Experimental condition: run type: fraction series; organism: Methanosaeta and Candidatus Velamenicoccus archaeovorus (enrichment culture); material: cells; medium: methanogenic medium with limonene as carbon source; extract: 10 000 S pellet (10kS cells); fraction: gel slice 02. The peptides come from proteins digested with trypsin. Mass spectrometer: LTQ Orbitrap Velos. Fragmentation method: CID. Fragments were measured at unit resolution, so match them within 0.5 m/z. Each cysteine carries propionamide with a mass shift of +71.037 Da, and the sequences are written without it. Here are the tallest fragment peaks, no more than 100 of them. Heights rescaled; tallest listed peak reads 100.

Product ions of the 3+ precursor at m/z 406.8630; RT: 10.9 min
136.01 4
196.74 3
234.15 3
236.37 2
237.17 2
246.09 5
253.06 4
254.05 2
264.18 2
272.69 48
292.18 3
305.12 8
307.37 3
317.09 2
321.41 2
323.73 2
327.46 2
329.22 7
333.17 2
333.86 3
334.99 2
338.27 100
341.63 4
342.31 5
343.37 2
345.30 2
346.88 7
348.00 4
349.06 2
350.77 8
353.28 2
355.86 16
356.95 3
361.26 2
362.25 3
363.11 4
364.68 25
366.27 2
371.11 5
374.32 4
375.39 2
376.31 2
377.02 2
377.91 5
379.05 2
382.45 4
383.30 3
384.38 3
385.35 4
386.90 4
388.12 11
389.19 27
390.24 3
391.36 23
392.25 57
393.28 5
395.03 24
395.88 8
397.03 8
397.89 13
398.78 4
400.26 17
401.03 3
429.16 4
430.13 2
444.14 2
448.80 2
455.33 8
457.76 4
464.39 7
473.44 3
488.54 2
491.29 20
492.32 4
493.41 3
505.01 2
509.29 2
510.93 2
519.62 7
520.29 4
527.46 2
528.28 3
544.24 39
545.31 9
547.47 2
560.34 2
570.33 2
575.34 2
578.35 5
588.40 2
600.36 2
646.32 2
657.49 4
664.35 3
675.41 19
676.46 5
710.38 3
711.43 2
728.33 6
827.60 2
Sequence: YQHDPSVSASK (confident, 99%)
Modifications: none | Chemical formula: C52H79N15O19 | Monoisotopic mass: 1217.5677 Da | Error: -0.4 ppm | Explained intensity: 52% | Bond coverage: 8 of 10 | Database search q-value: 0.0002 | Order not shown by the fragments: Y1-Q2, S10-K11
Fragment annotation:
- 234.15: y2
- 272.69: b4(2+)
- 292.18: b2
- 305.12: y3
- 338.27: y7(2+)
- 355.86: b6-H2O(2+)
- 364.68: b6(2+)
- 392.25: y4
- 393.28: y4 M+1
- 429.16: b3
- 455.33: y9-H2O(2+)
- 457.76: b8(2+)
- 491.29: y5
- 492.32: y5 M+1
- 544.24: b4
- 545.31: b4 M+1
- 578.35: y6
- 675.41: y7
- 676.46: y7 M+1
- 728.33: b6